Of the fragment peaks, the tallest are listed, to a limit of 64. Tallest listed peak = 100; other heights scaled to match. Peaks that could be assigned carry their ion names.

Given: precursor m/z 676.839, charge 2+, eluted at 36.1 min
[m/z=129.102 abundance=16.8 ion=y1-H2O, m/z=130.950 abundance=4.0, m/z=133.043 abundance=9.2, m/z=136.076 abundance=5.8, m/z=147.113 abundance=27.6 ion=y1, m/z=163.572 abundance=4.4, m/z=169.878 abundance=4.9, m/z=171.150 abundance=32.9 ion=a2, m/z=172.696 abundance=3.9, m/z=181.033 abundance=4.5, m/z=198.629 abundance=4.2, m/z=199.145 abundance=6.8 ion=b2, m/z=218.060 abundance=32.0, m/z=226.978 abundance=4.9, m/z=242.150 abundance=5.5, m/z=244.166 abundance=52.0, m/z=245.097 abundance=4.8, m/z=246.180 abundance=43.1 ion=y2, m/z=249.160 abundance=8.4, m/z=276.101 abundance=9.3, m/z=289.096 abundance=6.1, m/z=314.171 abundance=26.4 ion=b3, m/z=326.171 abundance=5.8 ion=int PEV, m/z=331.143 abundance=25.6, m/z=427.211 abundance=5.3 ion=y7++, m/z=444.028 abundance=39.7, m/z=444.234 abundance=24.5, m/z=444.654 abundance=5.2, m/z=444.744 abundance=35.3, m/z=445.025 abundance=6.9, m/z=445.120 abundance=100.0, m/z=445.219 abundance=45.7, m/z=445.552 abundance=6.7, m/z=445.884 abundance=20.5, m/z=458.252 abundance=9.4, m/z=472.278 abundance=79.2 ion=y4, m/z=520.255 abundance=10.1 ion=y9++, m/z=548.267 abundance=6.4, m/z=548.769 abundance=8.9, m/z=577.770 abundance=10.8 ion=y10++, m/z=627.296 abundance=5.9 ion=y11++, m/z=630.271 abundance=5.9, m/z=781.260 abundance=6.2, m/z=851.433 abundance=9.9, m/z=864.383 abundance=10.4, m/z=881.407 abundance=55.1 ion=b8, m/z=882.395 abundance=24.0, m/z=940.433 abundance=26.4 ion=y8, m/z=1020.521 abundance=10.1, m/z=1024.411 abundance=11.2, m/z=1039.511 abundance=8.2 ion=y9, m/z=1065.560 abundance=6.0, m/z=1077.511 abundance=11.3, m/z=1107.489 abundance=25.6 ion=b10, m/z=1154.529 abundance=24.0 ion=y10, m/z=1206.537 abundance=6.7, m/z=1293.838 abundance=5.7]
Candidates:
  VVDVSHEDPEVK	0.99
Molecular formula: C58H93N15O22; Backbone bonds with an ion: 8 of 11; Peptide ends: one end was not made by the enzyme; Order taken from the database: H6-D8, P9-E10

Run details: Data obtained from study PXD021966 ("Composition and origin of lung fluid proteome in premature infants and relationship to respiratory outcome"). Organism of origin: Homo sapiens. Experimental condition: material: tracheal aspirate; clinical group: intubated premature infant with lung injury. The protein sample was treated with trypsin for digestion. Note that the data were acquired on Q Exactive with HCD fragmentation.